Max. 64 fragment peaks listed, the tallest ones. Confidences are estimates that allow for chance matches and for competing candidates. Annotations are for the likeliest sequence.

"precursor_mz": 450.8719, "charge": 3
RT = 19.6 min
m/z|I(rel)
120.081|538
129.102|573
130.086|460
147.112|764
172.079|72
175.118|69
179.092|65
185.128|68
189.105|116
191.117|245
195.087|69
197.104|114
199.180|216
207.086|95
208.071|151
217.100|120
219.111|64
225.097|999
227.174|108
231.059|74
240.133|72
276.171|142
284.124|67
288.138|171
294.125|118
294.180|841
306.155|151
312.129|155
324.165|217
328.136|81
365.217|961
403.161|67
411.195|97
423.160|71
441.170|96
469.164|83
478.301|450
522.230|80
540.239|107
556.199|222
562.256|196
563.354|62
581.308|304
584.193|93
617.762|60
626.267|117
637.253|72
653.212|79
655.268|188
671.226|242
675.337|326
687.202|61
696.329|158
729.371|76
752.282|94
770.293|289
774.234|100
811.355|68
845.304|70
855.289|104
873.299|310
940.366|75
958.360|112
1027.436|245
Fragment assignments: 147.112 (y1) | 294.180 (y2) | 365.217 (y3) | 478.301 (y4) | 581.308 (y5) | 696.329 (y6) | 811.355 (y7) | 1027.436 (y9) | 626.267 (y11^2) | 324.165 (b3) | 411.195 (b4) | 540.239 (b5) | 655.268 (b6) | 328.136 (b6^2) | 770.293 (b7) | 873.299 (b8) | 129.102 (y1-H2O) | 130.086 (y1-NH3) | 276.171 (y2-H2O) | 306.155 (b3-H2O) | 522.230 (b5-H2O) | 637.253 (b6-H2O) | 752.282 (b7-H2O) | 855.289 (b8-H2O) | 845.304 (a8) | 185.128 (internal-LA) | 189.105 (internal-CL-CO) | 191.117 (internal-AF-CO) | 197.104 (internal-SH-CO) | 207.086 (internal-SH-H2O) | 217.100 (internal-CL) | 219.111 (internal-AF) | 225.097 (internal-SH) | 231.059 (internal-DD) | 288.138 (internal-CLA) | 312.129 (internal-SHS) | 403.161 (internal-DCLA) | 441.170 (internal-SHSE) | 469.164 (internal-HSED) | 120.081 (immonium F)
Matches:
1) VSHSEDDCLAFK, probability 0.99
Mods: none | Theoretical neutral mass: 1349.5922 Da | Mass error: +1.3 ppm | Matched intensity: 78% | Cleavages seen: 10 of 11 | Taxon: Homo sapiens | Neutral mass: 1349.594 Da | Order taken from the database: S2-H3

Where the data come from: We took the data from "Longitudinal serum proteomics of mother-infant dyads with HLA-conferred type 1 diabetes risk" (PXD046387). Source species: Homo sapiens. Digest: trypsin. Instrument: Q Exactive HF, HCD.